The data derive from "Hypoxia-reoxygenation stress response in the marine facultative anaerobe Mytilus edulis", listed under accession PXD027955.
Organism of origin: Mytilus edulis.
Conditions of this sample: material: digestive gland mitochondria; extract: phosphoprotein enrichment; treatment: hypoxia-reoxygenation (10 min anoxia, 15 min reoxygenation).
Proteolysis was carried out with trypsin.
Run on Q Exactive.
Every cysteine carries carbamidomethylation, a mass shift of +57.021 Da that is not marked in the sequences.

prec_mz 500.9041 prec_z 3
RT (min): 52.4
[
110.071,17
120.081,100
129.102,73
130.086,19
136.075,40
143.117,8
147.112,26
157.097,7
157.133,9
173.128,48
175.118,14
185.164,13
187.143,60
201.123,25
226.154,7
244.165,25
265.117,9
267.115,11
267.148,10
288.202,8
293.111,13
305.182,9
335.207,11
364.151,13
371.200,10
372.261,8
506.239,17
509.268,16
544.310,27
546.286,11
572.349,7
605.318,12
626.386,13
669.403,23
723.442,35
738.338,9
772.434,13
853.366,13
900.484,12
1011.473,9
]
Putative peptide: TVM[Oxidation]FSM[Oxidation]DLGDKPK
Certainty: strong, 90%
Elemental formula: C64H105N15O22S2; Monoisotopic mass: 1499.7000 Da; Share of listed intensity explained: 44%; Bonds covered: 5 of 12; From protein: TMED2 (MEDL_67900, A0A8S3VIF2); Position in protein: 108-120; Protein's organism: Mytilus edulis; Residues whose order the peaks leave open: T1-V2, M3-L8, G9-D10
Ions assigned: 147.112 (y1+); 244.165 (y2+); 372.261 (y3+); 544.310 (y5+); 201.123 (b2+); 129.102 (y1-H2O+); 130.086 (y1-NH3+); 226.154 (y2-H2O+); 173.128 (a2+); 120.081 (immonium F)